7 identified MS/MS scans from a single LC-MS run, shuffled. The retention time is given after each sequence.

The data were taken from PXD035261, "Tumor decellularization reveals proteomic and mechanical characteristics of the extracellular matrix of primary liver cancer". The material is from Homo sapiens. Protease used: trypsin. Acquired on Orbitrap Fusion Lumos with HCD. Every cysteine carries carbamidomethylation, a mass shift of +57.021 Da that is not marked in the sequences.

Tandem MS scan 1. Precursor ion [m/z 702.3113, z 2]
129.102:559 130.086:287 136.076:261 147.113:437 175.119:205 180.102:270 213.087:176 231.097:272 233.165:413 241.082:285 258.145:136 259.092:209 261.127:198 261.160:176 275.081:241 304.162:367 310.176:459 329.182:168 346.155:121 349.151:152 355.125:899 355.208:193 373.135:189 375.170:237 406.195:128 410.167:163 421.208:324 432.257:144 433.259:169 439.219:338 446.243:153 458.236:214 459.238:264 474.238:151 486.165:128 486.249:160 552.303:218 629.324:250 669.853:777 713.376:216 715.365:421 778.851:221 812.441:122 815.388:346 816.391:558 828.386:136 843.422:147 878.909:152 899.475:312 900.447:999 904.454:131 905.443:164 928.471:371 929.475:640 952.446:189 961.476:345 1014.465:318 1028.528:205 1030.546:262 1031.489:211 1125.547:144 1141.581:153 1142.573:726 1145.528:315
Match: EENMGQYIEYK [almost certain, 99%]
Peak identities:
m/z 129.102: y1-H2O
m/z 130.086: y1-NH3
m/z 136.076: immonium Y
m/z 147.113: y1
m/z 231.097: a2
m/z 241.082: b2-H2O
m/z 259.092: b2
m/z 310.176: y2
m/z 349.151: GQY internal
m/z 355.125: b3-H2O
m/z 373.135: b3
m/z 406.195: YIE internal
m/z 421.208: y3-H2O
m/z 439.219: y3
m/z 486.165: b4-H2O
m/z 552.303: y4
m/z 715.365: y5
m/z 843.422: y6
m/z 900.447: y7
m/z 1014.465: y8-NH3
m/z 1031.489: y8
m/z 1145.528: y9
tR = 35.3 min

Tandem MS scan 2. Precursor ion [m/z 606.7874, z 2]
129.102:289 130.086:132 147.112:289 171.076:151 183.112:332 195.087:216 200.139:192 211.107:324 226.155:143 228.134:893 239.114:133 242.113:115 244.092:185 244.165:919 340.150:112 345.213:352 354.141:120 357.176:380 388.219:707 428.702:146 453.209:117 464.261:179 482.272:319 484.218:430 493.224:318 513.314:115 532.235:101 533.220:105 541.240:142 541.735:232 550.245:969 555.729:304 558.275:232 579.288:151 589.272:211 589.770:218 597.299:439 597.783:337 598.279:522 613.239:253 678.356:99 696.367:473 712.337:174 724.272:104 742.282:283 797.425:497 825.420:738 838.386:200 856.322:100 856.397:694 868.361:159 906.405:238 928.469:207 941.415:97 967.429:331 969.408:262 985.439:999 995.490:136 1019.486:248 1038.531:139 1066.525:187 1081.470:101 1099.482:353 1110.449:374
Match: LNECVDHTPK [almost certain, 99%]
Peak identities:
m/z 129.102: y1-H2O
m/z 130.086: y1-NH3
m/z 147.112: y1
m/z 200.139: a2
m/z 211.107: b2-NH3
m/z 226.155: y2-H2O
m/z 228.134: b2
m/z 239.114: HT internal
m/z 244.092: NE internal
m/z 244.165: y2
m/z 340.150: b3-NH3
m/z 345.213: y3
m/z 354.141: DHT internal
m/z 357.176: b3
m/z 428.702: y7(2+)
m/z 453.209: VDHT internal
m/z 464.261: y4-H2O
m/z 482.272: y4
m/z 484.218: y8-H2O(2+)
m/z 493.224: y8(2+)
m/z 541.240: y9-H2O(2+)
m/z 541.735: y9-NH3(2+)
m/z 550.245: y9(2+)
m/z 579.288: y5-H2O
m/z 597.299: y5
m/z 597.783: precursor-H2O(2+)
m/z 598.279: precursor-NH3(2+)
m/z 678.356: y6-H2O
m/z 696.367: y6
m/z 838.386: y7-H2O
m/z 856.397: y7
m/z 868.361: b7
m/z 941.415: a8
m/z 967.429: y8-H2O
m/z 969.408: b8
m/z 985.439: y8
m/z 1081.470: y9-H2O
m/z 1099.482: y9
tR = 19.6 min

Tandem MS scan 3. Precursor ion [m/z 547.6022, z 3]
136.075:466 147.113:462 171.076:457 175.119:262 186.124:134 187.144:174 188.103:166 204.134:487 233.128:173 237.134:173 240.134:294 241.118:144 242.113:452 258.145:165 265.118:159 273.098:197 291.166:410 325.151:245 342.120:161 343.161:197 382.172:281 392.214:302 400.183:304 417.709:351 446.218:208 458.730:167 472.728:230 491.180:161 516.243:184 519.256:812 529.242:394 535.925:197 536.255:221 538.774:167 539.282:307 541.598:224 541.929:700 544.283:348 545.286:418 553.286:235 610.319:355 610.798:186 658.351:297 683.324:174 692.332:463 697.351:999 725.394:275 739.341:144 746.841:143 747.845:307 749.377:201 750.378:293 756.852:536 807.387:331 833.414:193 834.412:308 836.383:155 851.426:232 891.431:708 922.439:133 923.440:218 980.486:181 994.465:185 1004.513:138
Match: KEYDTLGHSAFTSGK [almost certain, 99%]
Peak identities:
m/z 136.075: immonium Y
m/z 147.113: y1
m/z 186.124: y2-H2O
m/z 204.134: y2
m/z 240.134: b2-H2O
m/z 241.118: b2-NH3
m/z 258.145: b2
m/z 291.166: y3
m/z 392.214: y4
m/z 417.709: y8(2+)
m/z 446.218: y9(2+)
m/z 472.728: b8(2+)
m/z 516.243: b9(2+)
m/z 539.282: y5
m/z 541.598: precursor-H2O(3+)
m/z 541.929: precursor-NH3(3+)
m/z 544.283: y11-H2O(2+)
m/z 553.286: y11(2+)
m/z 610.319: y6
m/z 610.798: y12(2+)
m/z 683.324: y13-H2O(2+)
m/z 692.332: y13(2+)
m/z 697.351: y7
m/z 747.845: b14(2+)
m/z 756.852: y14(2+)
m/z 807.387: b7
m/z 834.412: y8
m/z 891.431: y9
m/z 1004.513: y10
tR = 27.0 min

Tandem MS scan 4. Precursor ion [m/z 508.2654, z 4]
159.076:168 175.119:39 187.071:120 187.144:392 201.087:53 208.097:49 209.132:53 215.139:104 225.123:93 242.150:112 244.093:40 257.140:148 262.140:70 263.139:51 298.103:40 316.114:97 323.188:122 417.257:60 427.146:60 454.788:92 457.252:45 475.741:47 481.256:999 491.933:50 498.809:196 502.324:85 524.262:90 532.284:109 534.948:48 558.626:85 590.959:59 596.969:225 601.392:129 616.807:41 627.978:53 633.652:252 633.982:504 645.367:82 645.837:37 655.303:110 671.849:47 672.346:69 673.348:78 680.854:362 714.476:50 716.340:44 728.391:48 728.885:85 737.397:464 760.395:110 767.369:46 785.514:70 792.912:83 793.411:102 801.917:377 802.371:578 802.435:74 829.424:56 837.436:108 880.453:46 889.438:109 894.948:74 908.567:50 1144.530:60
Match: LQDAEIARLMEDLDRNK [almost certain, 99%]
Peak identities:
m/z 209.132: y3(2+)
m/z 225.123: b2-NH3
m/z 242.150: b2
m/z 298.103: DAE-H2O internal
m/z 316.114: DAE internal
m/z 323.188: y5(2+)
m/z 417.257: y3
m/z 491.933: y12(3+)
m/z 532.284: y4
m/z 534.948: y13(3+)
m/z 558.626: y14(3+)
m/z 596.969: y15(3+)
m/z 645.367: y5
m/z 671.849: y11-H2O(2+)
m/z 672.346: y11-NH3(2+)
m/z 680.854: y11(2+)
m/z 728.391: y12-H2O(2+)
m/z 728.885: y12-NH3(2+)
m/z 737.397: y12(2+)
m/z 760.395: y6
m/z 792.912: y13-H2O(2+)
m/z 793.411: y13-NH3(2+)
m/z 801.917: y13(2+)
m/z 837.436: y14(2+)
m/z 880.453: b8-NH3
m/z 889.438: y7
m/z 894.948: y15(2+)
tR = 49.6 min

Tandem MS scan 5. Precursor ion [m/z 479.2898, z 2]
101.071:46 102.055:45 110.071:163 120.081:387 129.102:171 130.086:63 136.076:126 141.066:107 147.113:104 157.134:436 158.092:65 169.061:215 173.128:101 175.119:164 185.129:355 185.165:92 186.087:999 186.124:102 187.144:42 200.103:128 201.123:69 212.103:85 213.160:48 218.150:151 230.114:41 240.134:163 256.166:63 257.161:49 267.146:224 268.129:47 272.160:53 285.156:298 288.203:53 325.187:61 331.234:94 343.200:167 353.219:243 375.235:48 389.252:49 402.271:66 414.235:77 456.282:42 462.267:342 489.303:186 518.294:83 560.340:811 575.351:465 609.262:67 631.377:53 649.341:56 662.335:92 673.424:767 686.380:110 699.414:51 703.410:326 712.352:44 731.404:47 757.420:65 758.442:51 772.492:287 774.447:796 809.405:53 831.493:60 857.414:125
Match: ANVIASALAK [almost certain, 99%]
Peak identities:
m/z 129.102: y1-H2O
m/z 130.086: y1-NH3
m/z 147.113: y1
m/z 157.134: IA-CO internal
m/z 158.092: a2
m/z 169.061: b2-NH3
m/z 185.129: IA internal
m/z 185.165: VI-CO internal
m/z 186.087: b2
m/z 201.123: y2-NH3
m/z 212.103: ASA-H2O internal
m/z 213.160: VI internal
m/z 218.150: y2
m/z 230.114: ASA internal
m/z 256.166: ALA internal
m/z 257.161: a3
m/z 267.146: b3-H2O
m/z 268.129: b3-NH3
m/z 272.160: y6-NH3(2+)
m/z 285.156: b3
m/z 331.234: y3
m/z 343.200: IASA internal
m/z 402.271: y4
m/z 489.303: y5
m/z 560.340: y6
m/z 673.424: y7
m/z 772.492: y8
tR = 35.5 min

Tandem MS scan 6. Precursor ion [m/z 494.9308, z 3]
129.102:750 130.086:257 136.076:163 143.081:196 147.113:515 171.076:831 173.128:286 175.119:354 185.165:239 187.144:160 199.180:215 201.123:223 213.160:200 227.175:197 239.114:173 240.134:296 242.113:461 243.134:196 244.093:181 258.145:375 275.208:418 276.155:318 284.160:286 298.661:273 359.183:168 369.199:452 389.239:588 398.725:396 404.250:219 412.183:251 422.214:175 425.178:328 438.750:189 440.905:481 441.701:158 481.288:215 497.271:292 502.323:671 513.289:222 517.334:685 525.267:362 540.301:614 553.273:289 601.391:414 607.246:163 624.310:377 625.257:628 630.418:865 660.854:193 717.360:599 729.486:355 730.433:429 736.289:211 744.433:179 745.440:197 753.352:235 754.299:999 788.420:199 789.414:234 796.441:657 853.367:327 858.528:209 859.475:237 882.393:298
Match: HTDAAEEVLLEKK [almost certain, 99%]
Peak identities:
m/z 129.102: y1-H2O
m/z 130.086: y1-NH3
m/z 147.113: y1
m/z 239.114: b2
m/z 275.208: y2
m/z 404.250: y3
m/z 425.178: b4
m/z 517.334: y4
m/z 607.246: b6-H2O
m/z 625.257: b6
m/z 630.418: y5
m/z 729.486: y6
m/z 736.289: b7-H2O
m/z 754.299: b7
m/z 853.367: b8
m/z 858.528: y7
tR = 29.0 min

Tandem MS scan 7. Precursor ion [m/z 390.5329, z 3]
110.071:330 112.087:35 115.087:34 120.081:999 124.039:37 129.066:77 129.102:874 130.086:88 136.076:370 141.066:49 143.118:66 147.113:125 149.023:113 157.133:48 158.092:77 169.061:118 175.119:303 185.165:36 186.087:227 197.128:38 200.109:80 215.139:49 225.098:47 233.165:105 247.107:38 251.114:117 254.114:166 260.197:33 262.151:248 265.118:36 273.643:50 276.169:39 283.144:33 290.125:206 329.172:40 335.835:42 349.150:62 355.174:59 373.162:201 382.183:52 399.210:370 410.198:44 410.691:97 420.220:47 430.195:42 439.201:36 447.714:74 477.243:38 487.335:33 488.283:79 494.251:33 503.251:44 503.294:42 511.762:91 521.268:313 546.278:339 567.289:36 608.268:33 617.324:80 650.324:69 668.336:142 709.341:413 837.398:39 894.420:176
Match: FKGQYFHSR [almost certain, 99%]
Peak identities:
m/z 110.071: immonium H
m/z 112.087: immonium R-NH3
m/z 120.081: immonium F
m/z 136.076: immonium Y
m/z 158.092: y1-NH3
m/z 175.119: y1
m/z 186.087: GQ internal
m/z 200.109: y3(2+)
m/z 225.098: HS internal
m/z 262.151: y2
m/z 273.643: y4(2+)
m/z 276.169: b2
m/z 349.150: GQY internal
m/z 355.174: y5(2+)
m/z 382.183: y3-NH3
m/z 399.210: y3
m/z 410.198: y6-H2O(2+)
m/z 410.691: y6-NH3(2+)
m/z 439.201: y7-NH3(2+)
m/z 447.714: y7(2+)
m/z 477.243: KGQY internal
m/z 503.251: y8-NH3(2+)
m/z 511.762: y8(2+)
m/z 546.278: y4
m/z 709.341: y5
m/z 837.398: y6
m/z 894.420: y7
tR = 22.9 min